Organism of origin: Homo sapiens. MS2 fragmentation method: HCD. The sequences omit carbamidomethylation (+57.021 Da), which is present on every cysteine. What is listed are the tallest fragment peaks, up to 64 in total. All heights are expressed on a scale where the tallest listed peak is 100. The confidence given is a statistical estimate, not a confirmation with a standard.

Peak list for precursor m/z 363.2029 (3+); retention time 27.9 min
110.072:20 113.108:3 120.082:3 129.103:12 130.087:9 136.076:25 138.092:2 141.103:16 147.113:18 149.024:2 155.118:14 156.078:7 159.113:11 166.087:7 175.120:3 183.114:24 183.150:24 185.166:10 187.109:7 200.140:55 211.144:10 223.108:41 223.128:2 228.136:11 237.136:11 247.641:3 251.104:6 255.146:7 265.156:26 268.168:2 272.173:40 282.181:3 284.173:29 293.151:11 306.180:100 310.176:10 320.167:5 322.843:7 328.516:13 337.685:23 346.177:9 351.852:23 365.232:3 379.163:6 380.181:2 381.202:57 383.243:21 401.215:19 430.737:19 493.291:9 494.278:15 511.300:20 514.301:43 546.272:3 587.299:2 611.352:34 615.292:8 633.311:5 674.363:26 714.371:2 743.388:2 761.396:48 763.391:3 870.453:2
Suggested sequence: NLVSYQVHK - very strong, 99%
Formula: C49H78N14O14; Calculated monoisotopic mass: 1086.5822 Da; Error: +4.3 ppm; Taxon: Homo sapiens; Neutral mass: 1086.587 Da
Identified fragments:
110.072 20 imm(H)
113.108 3 unknown
120.082 3 unknown
129.103 12 y1-H2O
130.087 9 y1-NH3
136.076 25 imm(Y)
138.092 2 unknown
141.103 16 unknown
147.113 18 y1
149.024 2 unknown
155.118 14 unknown
156.078 7 unknown
159.113 11 int(VS-CO)
166.087 7 unknown
175.120 3 unknown
183.114 24 unknown
183.150 24 unknown
185.166 10 unknown
187.109 7 int(VS)
200.140 55 a2
211.144 10 unknown
223.108 41 int(SY-CO)
223.128 2 unknown
228.136 11 b2
237.136 11 int(VH)
247.641 3 y4-NH3++
251.104 6 int(SY)
255.146 7 unknown
265.156 26 unknown
268.168 2 unknown
272.173 40 unknown
282.181 3 unknown
284.173 29 y2
293.151 11 unknown
306.180 100 unknown
310.176 10 b3-NH3
320.167 5 unknown
322.843 7 unknown
328.516 13 unknown
337.685 23 y5++
346.177 9 unknown
351.852 23 unknown
365.232 3 y3-H2O
379.163 6 int(SYQ)
380.181 2 unknown
381.202 57 y6++
383.243 21 y3
401.215 19 unknown
430.737 19 y7++
493.291 9 y4-H2O
494.278 15 y4-NH3
511.300 20 y4
514.301 43 unknown
546.272 3 unknown
587.299 2 unknown
611.352 34 unknown
615.292 8 unknown
633.311 5 unknown
674.363 26 y5
714.371 2 unknown
743.388 2 y6-H2O
761.396 48 y6
763.391 3 unknown
870.453 2 unknown